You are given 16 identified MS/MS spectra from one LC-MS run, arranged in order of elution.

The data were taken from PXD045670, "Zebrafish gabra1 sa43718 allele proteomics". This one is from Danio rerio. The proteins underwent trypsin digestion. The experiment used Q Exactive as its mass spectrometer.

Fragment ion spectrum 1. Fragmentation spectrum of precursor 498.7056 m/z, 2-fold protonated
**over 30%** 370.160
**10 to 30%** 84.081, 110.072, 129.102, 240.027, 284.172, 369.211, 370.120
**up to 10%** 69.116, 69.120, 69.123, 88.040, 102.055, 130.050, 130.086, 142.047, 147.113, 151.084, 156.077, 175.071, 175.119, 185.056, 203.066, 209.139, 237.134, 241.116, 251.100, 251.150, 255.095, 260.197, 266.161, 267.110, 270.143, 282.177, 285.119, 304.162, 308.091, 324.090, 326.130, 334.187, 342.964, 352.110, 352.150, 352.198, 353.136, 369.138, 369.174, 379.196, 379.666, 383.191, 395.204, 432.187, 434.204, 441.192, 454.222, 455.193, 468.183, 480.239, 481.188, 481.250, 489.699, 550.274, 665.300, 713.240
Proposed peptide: DSEDHEHK [secure]
Labelled peaks: 147.11 y1, 284.17 y2, 550.27 y4, 665.30 y5, 441.19 y7^2+, 203.07 b2, 713.24 b6, 129.10 y1-H2O, 130.09 y1-NH3, 266.16 y2-H2O, 395.20 y3-H2O, 432.19 y7-H2O^2+, 185.06 b2-H2O, 88.04 a1, 175.07 a2, 489.70 precursor-H2O^2+, 84.08 immonium K-NH3, 102.06 immonium E, 110.07 immonium H

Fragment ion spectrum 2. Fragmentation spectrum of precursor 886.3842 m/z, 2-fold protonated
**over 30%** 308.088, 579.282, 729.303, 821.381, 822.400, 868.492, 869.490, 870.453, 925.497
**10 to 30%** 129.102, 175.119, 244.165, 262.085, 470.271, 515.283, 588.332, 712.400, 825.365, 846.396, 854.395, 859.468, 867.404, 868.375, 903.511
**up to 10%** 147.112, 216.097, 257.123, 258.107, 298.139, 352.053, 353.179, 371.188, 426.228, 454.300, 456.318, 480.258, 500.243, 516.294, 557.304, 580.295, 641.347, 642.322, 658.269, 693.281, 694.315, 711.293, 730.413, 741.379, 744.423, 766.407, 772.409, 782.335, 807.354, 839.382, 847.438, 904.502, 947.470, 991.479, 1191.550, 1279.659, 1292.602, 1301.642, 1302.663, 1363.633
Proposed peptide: M[Oxidation]NM[Oxidation]ATAESNNLSTNNK [probable]
Labelled peaks: 147.11 y1, 991.48 y9, 1191.55 y11, 1292.60 y12, 1363.63 y13, 262.09 b2, 129.10 y1-H2O

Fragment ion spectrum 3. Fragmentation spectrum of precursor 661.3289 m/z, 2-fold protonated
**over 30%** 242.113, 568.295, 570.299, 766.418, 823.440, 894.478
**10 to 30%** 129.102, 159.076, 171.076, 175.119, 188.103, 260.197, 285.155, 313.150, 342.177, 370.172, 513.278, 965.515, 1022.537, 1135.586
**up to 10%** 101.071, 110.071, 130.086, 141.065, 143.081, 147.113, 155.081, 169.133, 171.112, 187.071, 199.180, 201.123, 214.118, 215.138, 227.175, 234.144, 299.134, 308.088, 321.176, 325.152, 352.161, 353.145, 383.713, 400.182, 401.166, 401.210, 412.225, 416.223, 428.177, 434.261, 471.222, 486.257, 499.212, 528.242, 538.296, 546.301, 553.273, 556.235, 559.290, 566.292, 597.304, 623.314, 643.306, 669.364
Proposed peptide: LENRGENAYGAK [probable]
Labelled peaks: 147.11 y1, 623.31 y6, 513.28 b4, 570.30 b5, 129.10 y1-H2O, 130.09 y1-NH3, 201.12 y2-NH3, 553.27 b5-NH3, 215.14 a2

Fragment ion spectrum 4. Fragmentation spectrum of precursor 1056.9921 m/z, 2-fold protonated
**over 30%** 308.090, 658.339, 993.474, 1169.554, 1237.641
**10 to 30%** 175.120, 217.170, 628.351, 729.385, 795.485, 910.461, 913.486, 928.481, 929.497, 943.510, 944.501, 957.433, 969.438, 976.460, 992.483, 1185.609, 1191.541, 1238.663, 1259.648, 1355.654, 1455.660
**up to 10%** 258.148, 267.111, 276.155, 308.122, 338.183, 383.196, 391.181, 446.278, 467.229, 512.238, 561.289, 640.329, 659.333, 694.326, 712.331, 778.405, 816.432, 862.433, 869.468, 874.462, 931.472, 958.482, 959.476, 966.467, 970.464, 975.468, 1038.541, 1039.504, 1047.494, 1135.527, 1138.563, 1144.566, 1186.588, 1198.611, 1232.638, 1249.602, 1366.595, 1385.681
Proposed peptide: VTHESSAQEGQTEAPGLDEK [secure]
Labelled peaks: 276.16 y2, 391.18 y3, 561.29 y5, 658.34 y6, 729.39 y7, 959.48 y9, 1144.57 y11, 338.18 b3, 467.23 b4, 712.33 b7, 969.44 b9, 1455.66 b14, 258.15 y2-H2O, 640.33 y6-H2O, 694.33 b7-H2O, 1366.60 b13-H2O, 383.20 internal PGLD, 512.24 internal PGLDE

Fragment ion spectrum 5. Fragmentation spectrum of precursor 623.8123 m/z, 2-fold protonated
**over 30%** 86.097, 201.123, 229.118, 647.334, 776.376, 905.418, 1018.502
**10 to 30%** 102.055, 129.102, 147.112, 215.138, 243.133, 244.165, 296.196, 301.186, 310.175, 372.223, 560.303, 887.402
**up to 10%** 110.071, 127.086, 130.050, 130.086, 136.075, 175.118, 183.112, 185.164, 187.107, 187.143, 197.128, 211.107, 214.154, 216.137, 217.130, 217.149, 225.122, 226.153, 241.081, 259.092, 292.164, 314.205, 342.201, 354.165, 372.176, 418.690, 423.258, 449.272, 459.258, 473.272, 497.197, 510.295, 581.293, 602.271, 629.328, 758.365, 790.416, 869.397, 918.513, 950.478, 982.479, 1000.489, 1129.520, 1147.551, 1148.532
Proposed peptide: VELEESSTAGPK [secure]
Labelled peaks: 147.11 y1, 244.17 y2, 301.19 y3, 372.22 y4, 473.27 y5, 560.30 y6, 647.33 y7, 776.38 y8, 905.42 y9, 1018.50 y10, 1147.55 y11, 229.12 b2, 342.20 b3, 129.10 y1-H2O, 130.09 y1-NH3, 226.15 y2-H2O, 629.33 y7-H2O, 758.37 y8-H2O, 887.40 y9-H2O, 1000.49 y10-H2O, 211.11 b2-H2O, 201.12 a2, 314.21 a3, 215.14 internal EL-CO, 225.12 internal EL-H2O, 241.08 internal EE-H2O, 243.13 internal EL, 259.09 internal EE, 354.17 internal ELE-H2O, 372.18 internal ELE, 86.10 immonium L/I, 102.06 immonium E

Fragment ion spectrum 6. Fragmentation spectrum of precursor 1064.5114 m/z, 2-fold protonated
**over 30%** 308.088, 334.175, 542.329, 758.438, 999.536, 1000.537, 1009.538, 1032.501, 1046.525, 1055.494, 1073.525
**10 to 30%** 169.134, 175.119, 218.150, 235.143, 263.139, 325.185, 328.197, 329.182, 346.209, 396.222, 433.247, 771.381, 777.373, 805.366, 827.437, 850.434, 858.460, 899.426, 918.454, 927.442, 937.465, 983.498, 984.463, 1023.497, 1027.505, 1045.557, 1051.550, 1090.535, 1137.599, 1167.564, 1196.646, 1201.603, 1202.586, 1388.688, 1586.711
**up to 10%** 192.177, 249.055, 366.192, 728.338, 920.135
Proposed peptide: VYAVNEGGHGAPGM[Oxidation]TEPVQAK [probable]
Labelled peaks: 218.15 y2, 346.21 y3, 542.33 y5, 1073.53 y10, 1201.60 y12, 263.14 b2, 334.18 b3, 433.25 b4, 927.44 b9, 984.46 b10, 1055.49 b11, 1586.71 b16, 328.20 y3-H2O, 329.18 y3-NH3, 1009.54 y10-CH4SO, 1137.60 y12-CH4SO, 1388.69 y15-CH4SO, 235.14 a2, 325.19 internal PVQ, 396.22 internal PVQA

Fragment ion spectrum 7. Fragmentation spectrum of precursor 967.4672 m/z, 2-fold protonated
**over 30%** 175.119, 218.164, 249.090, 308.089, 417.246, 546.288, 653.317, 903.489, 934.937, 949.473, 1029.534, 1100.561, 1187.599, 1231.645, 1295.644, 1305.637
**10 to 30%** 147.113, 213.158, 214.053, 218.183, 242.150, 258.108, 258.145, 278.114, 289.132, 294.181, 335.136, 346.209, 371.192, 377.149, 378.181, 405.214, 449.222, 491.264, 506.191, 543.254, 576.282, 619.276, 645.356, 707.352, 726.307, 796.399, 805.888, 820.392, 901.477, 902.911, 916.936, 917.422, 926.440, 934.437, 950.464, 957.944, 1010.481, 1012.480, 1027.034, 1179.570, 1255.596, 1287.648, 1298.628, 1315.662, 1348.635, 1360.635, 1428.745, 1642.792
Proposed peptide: TM[Oxidation]QELQSAQQQVEAAQK [secure]
Labelled peaks: 147.11 y1, 346.21 y3, 417.25 y4, 546.29 y5, 645.36 y6, 901.48 y8, 1029.53 y9, 1100.56 y10, 1187.60 y11, 1315.66 y12, 1428.75 y13, 916.94 y16^2+, 249.09 b2, 377.15 b3, 506.19 b4, 619.28 b5, 258.15 y2-NH3, 1298.63 y12-NH3, 371.19 internal QEL

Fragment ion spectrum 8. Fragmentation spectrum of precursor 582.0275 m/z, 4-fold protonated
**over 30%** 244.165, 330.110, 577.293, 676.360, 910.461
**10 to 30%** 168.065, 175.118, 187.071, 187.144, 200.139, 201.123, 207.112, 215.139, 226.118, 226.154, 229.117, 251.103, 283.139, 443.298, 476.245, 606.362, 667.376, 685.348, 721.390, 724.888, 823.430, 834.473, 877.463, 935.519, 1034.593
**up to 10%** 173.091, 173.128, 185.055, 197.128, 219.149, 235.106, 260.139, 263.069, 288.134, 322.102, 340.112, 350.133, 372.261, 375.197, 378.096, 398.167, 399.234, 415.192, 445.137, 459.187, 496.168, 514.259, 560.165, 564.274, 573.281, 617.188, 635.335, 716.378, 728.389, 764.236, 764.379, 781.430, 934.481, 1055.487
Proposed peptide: EAM[Oxidation]DDGEIDGNKVTLDYAKPK [secure]
Labelled peaks: 244.17 y2, 372.26 y3, 443.30 y4, 606.36 y5, 721.39 y6, 834.47 y7, 935.52 y8, 1034.59 y9, 667.38 y12^2+, 724.89 y13^2+, 781.43 y14^2+, 764.24 b7, 226.15 y2-H2O, 716.38 y13-NH3^2+, 330.11 b3-H2O, 445.14 b4-H2O, 560.17 b5-H2O, 617.19 b6-H2O, 173.09 a2, 350.13 internal DYA, 378.10 internal M[Oxidation]DD, 399.23 internal GNKV, 415.19 internal DGNK

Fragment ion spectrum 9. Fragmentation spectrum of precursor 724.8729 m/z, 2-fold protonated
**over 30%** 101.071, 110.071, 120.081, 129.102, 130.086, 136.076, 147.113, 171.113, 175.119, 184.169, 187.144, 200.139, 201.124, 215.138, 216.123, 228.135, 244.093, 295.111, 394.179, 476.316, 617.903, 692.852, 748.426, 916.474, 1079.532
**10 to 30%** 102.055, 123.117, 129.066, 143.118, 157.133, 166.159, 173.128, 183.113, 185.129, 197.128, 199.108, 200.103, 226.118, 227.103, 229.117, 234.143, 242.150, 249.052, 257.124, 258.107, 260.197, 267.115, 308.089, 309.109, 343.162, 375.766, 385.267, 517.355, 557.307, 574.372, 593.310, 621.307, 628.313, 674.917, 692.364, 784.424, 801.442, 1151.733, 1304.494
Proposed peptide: IGAQYDQEGNLIK [secure]
Labelled peaks: 147.11 y1, 260.20 y2, 801.44 y7, 916.47 y8, 1079.53 y9, 171.11 b2, 242.15 b3, 129.10 y1-H2O, 130.09 y1-NH3, 784.42 y7-NH3, 143.12 a2, 257.12 internal GAQ, 101.07 immonium Q, 102.06 immonium E, 136.08 immonium Y

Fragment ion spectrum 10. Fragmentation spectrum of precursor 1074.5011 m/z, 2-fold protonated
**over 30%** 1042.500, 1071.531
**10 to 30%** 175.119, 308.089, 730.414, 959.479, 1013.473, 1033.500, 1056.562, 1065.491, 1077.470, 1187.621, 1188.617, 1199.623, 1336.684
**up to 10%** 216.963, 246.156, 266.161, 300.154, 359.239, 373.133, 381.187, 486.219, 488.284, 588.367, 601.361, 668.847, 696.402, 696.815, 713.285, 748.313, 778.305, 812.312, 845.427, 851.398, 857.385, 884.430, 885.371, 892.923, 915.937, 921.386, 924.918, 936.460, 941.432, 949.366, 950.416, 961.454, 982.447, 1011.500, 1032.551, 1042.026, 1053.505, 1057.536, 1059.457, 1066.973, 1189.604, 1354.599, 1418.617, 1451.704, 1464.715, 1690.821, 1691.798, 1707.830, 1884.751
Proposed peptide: ALDM[Oxidation]SYDHKPEDELELAR [secure]
Labelled peaks: 175.12 y1, 246.16 y2, 359.24 y3, 488.28 y4, 601.36 y5, 730.41 y6, 845.43 y7, 1071.53 y9, 1199.62 y10, 1336.68 y11, 668.85 y11^2+, 1451.70 y12, 851.40 y14^2+, 924.92 y15^2+, 982.45 y16^2+, 300.15 b3, 812.31 b7, 949.37 b8, 1077.47 b9, 1418.62 b12, 1053.51 y9-H2O, 892.92 y15-CH4SO^2+, 915.94 y15-H2O^2+, 748.31 b7-CH4SO, 885.37 b8-CH4SO, 1013.47 b9-CH4SO, 1059.46 b9-H2O, 1042.50 precursor-CH4SO^2+, 1065.49 precursor-H2O^2+, 266.16 internal HK, 381.19 internal DHK

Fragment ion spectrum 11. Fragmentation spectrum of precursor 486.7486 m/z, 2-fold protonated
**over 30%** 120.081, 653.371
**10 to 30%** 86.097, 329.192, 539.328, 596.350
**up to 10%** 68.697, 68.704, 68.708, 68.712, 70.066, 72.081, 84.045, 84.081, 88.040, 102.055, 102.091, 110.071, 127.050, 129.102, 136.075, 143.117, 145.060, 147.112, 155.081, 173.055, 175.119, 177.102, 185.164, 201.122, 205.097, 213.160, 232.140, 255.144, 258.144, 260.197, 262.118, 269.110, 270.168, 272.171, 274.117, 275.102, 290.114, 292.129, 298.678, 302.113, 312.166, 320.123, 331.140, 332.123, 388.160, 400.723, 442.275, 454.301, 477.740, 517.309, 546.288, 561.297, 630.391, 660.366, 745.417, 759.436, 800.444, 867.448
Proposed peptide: DGFGGPLGPR [secure]
Labelled peaks: 175.12 y1, 272.17 y2, 329.19 y3, 442.28 y4, 539.33 y5, 270.17 y5^2+, 596.35 y6, 298.68 y6^2+, 653.37 y7, 800.44 y8, 400.72 y8^2+, 173.06 b2, 320.12 b3, 255.14 y2-NH3, 312.17 y3-NH3, 302.11 b3-H2O, 88.04 a1, 145.06 a2, 292.13 a3, 477.74 precursor-H2O^2+, 155.08 internal GP, 177.10 internal GF-CO, 205.10 internal GF, 262.12 internal GFG, 70.07 immonium P, 86.10 immonium L/I, 120.08 immonium F

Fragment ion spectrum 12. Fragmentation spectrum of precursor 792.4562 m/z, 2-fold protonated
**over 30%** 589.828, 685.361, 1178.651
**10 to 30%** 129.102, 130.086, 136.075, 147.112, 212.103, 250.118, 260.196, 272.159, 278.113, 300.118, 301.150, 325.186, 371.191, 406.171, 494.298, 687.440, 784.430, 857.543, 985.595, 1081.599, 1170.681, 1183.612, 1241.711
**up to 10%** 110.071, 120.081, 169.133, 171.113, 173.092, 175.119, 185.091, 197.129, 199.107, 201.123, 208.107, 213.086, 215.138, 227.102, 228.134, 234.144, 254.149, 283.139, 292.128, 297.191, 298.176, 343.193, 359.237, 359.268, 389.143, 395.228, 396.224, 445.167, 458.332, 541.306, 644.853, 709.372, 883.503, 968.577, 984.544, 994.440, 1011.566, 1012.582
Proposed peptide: IGTAAGQQGLTQVVLK [secure]
Labelled peaks: 147.11 y1, 260.20 y2, 359.27 y3, 458.33 y4, 687.44 y6, 857.54 y8, 985.60 y9, 1170.68 y11, 1241.71 y12, 171.11 b2, 272.16 b3, 343.19 b4, 129.10 y1-H2O, 130.09 y1-NH3, 968.58 y9-NH3, 254.15 b3-H2O, 325.19 b4-H2O, 396.22 b5-H2O, 301.15 internal GTAA

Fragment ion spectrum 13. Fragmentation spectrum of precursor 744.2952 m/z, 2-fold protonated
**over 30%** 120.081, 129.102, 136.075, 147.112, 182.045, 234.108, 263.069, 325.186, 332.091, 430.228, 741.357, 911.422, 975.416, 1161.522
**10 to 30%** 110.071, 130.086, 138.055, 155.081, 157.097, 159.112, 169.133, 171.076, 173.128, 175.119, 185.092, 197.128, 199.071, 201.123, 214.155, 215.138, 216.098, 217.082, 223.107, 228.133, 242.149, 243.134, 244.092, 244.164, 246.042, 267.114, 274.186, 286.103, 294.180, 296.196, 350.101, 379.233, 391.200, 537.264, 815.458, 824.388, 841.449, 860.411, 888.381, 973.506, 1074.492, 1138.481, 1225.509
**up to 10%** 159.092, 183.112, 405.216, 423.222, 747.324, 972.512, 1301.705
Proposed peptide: DM[Oxidation]SYSM[Oxidation]GFNEFK [secure]
Labelled peaks: 147.11 y1, 294.18 y2, 423.22 y3, 537.26 y4, 741.36 y6, 888.38 y7, 975.42 y8, 1138.48 y9, 1225.51 y10, 263.07 b2, 350.10 b3, 129.10 y1-H2O, 130.09 y1-NH3, 405.22 y3-H2O, 824.39 y7-CH4SO, 911.42 y8-CH4SO, 1074.49 y9-CH4SO, 1161.52 y10-CH4SO, 199.07 b2-CH4SO, 286.10 b3-CH4SO, 332.09 b3-H2O, 120.08 immonium F, 136.08 immonium Y

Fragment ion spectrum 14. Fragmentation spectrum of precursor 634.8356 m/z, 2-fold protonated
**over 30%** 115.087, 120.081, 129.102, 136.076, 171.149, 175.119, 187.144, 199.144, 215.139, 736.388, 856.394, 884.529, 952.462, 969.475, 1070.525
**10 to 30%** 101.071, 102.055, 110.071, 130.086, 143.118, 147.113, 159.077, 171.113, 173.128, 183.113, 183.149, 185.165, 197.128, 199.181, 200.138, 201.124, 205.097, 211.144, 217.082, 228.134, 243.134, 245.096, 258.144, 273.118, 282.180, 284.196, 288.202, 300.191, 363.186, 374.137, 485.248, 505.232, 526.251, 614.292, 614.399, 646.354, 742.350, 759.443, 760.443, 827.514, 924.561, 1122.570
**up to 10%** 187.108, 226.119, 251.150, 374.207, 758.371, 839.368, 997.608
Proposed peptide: VVTLNQEYFR [secure]
Labelled peaks: 175.12 y1, 485.25 y3, 614.29 y4, 742.35 y5, 856.39 y6, 969.48 y7, 1070.53 y8, 199.14 b2, 300.19 b3, 839.37 y6-NH3, 282.18 b3-H2O, 171.15 a2, 173.13 internal VT-CO, 183.11 internal VT-H2O, 187.14 internal TL-CO, 197.13 internal TL-H2O, 200.14 internal LN-CO, 201.12 internal VT, 215.14 internal TL, 228.13 internal LN, 101.07 immonium Q, 102.06 immonium E, 120.08 immonium F, 136.08 immonium Y
Probably mixed in: FGISEPIYSEK/2 at m/z 635.32, with 147.11 y1, 205.10 b2, 363.19 y3, 526.25 y4, 736.39 y6, 952.46 y8, 1122.57 y10

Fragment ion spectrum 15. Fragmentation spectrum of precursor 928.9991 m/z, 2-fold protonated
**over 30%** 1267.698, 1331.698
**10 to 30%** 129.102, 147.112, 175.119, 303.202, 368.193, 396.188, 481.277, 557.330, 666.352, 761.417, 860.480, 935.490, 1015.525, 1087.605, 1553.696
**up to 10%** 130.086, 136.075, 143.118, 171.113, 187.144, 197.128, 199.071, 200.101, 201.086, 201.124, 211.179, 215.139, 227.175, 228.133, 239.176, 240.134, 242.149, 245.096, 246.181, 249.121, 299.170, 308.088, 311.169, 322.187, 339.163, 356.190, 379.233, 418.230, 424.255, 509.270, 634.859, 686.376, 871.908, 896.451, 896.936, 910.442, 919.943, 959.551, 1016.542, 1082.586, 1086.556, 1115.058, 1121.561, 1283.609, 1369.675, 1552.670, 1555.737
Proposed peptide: GIANGIPM[Oxidation]GAVVTTAEIAR [secure]
Labelled peaks: 175.12 y1, 761.42 y7, 860.48 y8, 959.55 y9, 1087.61 y11, 1331.70 y13, 666.35 y13^2+, 171.11 b2, 242.15 b3, 356.19 b4, 1267.70 y13-CH4SO, 339.16 b4-NH3, 396.19 b5-NH3, 509.27 b6-NH3, 143.12 a2, 228.13 internal GAV, 299.17 internal IAN

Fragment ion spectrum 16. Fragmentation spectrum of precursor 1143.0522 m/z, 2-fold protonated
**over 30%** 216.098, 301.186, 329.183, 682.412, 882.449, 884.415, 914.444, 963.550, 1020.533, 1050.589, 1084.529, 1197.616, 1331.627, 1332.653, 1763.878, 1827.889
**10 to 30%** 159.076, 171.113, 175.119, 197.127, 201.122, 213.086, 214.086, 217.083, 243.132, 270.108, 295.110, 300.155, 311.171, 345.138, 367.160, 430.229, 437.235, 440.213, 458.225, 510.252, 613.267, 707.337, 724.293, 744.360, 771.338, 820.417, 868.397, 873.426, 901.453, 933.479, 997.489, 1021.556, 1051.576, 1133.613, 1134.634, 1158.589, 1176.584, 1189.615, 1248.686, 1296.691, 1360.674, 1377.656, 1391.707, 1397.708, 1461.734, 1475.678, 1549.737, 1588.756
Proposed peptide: SAGIEPGPDTYLSLLNM[Oxidation]YAEK [secure]
Labelled peaks: 510.25 y4, 771.34 y6, 884.42 y7, 997.49 y8, 1084.53 y9, 1197.62 y10, 1360.67 y11, 1461.73 y12, 1827.89 y16, 914.44 y16^2+, 159.08 b2, 216.10 b3, 329.18 b4, 458.23 b5, 707.34 y6-CH4SO, 820.42 y7-CH4SO, 1020.53 y9-CH4SO, 1133.61 y10-CH4SO, 1763.88 y16-CH4SO, 882.45 y16-CH4SO^2+, 311.17 b4-H2O, 440.21 b5-H2O, 301.19 a4, 430.23 a5, 270.11 internal GPD, 300.16 internal GIE, 367.16 internal PGPD